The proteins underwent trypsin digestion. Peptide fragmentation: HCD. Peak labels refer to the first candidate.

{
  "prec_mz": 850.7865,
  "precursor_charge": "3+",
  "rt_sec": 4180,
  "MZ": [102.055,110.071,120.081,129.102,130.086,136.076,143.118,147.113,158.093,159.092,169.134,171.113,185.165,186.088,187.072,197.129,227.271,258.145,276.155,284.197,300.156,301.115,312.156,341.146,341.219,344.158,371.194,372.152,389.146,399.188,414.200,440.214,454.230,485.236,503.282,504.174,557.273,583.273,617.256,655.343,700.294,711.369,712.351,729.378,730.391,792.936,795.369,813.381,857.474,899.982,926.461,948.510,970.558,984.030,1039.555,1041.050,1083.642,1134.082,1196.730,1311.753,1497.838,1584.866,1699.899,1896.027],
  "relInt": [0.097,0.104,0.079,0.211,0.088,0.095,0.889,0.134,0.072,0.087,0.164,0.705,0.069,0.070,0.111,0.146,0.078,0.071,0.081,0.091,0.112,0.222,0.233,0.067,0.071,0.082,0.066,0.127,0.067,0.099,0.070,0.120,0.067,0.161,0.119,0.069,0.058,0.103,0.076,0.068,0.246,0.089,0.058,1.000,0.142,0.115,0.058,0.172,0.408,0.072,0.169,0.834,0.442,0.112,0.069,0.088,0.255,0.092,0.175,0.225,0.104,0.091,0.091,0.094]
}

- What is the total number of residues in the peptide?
  23 amino acid residues.

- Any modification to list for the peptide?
  No, there is none to report.

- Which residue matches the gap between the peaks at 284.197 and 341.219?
  It works out to 57.022, which fits glycine (G) (residue mass 57.021).

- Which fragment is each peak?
  imm(E) at 102.055 | y_1-H2O+ at 129.102 | y_1-NH3+ at 130.086 | a_2+ at 143.118 | y_1+ at 147.113 | internal-NA-CO at 158.093 | imm(W) at 159.092 | internal-PV-CO at 169.134 | b_2+ at 171.113 | internal-NA at 186.088 | internal-GE at 187.072 | internal-PV at 197.129 | y_2-H2O+ at 258.145 | y_2+ at 276.155 | b_3+ at 284.197 | internal-LGE at 300.156 | internal-GEN at 301.115 | internal-PVD at 312.156 | internal-PEN at 341.146 | b_4+ at 341.219 | internal-GENA at 372.152 | internal-DSW at 389.146 | internal-PVDS at 399.188 | internal-LGEN at 414.200 | internal-PENL at 454.230 | y_4+ at 503.282 | internal-DSWD at 504.174 | internal-PENLE at 583.273 | b_7+ at 655.343 | internal-PVDSWD at 700.294 | y_6-H2O+ at 711.369 | y_6-NH3+ at 712.351 | y_6+ at 729.378 | y_13++ at 792.936 | y_7+ at 857.474 | y_15++ at 899.982 | y_16++ at 948.510 | y_8+ at 970.558 | y_17++ at 984.030 | y_18++ at 1041.050 | y_9+ at 1083.642 | y_20++ at 1134.082 | y_10+ at 1196.730 | y_11+ at 1311.753 | y_12+ at 1497.838 | y_13+ at 1584.866 | y_14+ at 1699.899 | y_16+ at 1896.027

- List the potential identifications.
  1) AVLGENAPVDSWDLILKPENLEK: firm, 99%